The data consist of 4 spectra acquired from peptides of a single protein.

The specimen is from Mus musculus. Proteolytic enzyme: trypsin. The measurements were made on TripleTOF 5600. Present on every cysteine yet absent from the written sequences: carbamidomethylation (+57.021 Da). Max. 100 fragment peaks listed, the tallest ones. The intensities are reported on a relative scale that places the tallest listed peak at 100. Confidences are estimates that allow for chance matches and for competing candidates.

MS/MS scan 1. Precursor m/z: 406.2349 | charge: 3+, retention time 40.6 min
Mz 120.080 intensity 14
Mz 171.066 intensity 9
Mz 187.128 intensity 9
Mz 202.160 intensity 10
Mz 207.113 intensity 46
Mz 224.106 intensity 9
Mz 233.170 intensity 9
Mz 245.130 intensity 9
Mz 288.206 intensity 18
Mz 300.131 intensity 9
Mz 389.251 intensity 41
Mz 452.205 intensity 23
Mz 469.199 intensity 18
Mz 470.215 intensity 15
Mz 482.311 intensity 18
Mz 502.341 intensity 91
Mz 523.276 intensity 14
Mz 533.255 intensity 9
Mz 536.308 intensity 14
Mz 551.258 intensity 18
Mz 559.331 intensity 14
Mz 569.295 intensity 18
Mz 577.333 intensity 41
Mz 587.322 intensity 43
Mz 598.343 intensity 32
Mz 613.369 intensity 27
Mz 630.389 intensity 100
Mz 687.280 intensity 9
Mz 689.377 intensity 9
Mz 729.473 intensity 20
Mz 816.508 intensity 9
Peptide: EVATSVQLTLR [0.99]
Annotation: y2 (288.21); y3 (389.25); y4 (502.34); b6-18 (569.30); y5-17 (613.37); y5 (630.39); y6 (729.47); y7 (816.51)

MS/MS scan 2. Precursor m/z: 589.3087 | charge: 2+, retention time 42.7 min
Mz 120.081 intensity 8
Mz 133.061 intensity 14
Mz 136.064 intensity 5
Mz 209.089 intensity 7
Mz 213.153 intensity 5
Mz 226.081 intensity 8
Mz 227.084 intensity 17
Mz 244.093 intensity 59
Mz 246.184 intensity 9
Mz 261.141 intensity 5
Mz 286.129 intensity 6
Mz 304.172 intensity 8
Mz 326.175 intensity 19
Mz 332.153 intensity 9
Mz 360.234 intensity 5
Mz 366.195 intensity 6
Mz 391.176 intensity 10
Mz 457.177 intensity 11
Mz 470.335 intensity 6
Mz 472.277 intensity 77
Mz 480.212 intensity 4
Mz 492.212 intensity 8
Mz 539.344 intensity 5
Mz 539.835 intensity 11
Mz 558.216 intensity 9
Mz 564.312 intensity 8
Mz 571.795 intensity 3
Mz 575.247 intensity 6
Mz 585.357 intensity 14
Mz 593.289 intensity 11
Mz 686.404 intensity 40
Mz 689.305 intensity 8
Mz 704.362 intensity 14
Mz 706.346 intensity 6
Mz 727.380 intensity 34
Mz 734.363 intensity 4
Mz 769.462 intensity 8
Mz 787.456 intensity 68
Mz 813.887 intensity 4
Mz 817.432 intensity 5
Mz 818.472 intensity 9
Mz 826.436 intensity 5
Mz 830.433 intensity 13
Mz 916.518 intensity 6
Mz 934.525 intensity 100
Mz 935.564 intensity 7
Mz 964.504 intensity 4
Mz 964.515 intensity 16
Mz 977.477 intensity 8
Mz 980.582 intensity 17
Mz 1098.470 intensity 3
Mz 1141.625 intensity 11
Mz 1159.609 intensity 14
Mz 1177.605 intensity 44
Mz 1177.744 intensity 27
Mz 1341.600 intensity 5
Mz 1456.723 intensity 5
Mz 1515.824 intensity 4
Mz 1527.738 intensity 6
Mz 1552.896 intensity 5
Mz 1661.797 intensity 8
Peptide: DQFTTLPEVK [0.99]
Annotation: Imm-F (120.08); b2-18 (226.08); b2 (244.09); y2 (246.18); y4 (472.28); b4 (492.21); b5-18 (575.25); y5 (585.36); y6 (686.40); b6-17 (689.31); b6 (706.35); y7 (787.46); y8-18 (916.52); y8 (934.53); precursor (1177.61)

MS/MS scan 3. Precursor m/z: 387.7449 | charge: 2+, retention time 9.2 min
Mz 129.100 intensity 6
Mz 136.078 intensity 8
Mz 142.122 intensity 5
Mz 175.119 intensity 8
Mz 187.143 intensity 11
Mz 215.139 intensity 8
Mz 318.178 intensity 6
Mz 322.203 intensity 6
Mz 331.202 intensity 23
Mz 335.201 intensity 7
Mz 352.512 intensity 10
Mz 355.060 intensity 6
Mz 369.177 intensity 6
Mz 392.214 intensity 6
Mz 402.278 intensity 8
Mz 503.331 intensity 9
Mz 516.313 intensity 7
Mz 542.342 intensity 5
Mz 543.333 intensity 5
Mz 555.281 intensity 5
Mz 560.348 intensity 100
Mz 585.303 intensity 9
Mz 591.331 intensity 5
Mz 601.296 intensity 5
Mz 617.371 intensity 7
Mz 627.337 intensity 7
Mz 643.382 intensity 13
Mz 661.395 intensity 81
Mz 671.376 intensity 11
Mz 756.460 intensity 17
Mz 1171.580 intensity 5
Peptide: ITGTVKR [0.99]
Annotation: y1 (175.12); a2 (187.14); b2 (215.14); y6-18^2 (322.20); y6^2 (331.20); y3 (402.28); y4 (503.33); y5-18 (542.34); y5-17 (543.33); y5 (560.35); y6-18 (643.38); y6 (661.40)

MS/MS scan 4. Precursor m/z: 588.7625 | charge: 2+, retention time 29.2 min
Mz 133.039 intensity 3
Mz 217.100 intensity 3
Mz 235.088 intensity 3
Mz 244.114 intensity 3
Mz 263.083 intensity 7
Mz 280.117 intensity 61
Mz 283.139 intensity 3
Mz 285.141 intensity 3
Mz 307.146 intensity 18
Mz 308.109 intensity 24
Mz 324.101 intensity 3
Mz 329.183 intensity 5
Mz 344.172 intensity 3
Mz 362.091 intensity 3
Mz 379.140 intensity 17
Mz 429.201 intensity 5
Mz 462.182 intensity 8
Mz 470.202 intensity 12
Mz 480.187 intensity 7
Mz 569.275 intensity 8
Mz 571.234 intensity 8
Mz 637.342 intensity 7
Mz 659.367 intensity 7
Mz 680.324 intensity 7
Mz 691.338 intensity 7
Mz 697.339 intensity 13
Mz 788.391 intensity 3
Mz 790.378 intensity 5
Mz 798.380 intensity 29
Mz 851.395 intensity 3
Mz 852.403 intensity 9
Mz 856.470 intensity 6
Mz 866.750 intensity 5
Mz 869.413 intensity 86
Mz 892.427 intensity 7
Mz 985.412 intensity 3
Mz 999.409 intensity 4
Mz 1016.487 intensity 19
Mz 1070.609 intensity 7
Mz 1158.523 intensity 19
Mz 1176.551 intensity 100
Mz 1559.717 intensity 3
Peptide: CFATQVYCK [0.99]
Annotation: y4^2 (285.14); y2 (307.15); b2 (308.11); internal YC (324.10); internal TQV (329.18); b3 (379.14); b4-18 (462.18); y3 (470.20); b4 (480.19); y4 (569.28); y5 (697.34); y6 (798.38); y7-18 (851.40); y7-17 (852.40); y7 (869.41); y8 (1016.49)

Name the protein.
Uricase (Uox, P25688).

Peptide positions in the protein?
EVATSVQLTLR (42-52), DQFTTLPEVK (176-185), CFATQVYCK (188-196), ITGTVKR (291-297).

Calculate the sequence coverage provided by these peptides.
12% (37 of 303 residues).